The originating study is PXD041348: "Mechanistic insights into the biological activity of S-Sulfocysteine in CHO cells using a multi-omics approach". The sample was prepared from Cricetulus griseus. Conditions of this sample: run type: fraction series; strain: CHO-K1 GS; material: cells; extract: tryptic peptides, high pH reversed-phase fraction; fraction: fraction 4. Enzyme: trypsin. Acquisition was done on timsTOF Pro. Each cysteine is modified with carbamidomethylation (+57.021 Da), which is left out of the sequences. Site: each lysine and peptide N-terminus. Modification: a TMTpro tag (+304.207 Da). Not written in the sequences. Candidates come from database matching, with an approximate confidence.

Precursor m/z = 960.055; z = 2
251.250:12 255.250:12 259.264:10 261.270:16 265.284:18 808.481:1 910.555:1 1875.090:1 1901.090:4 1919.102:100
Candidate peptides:
1. NIYLNSGLTSTK, 0.60
Neutral mass: 1918.095 Da
Labelled peaks: 910.555 [y6]; 808.481 [b4]; 1919.102 [precursor]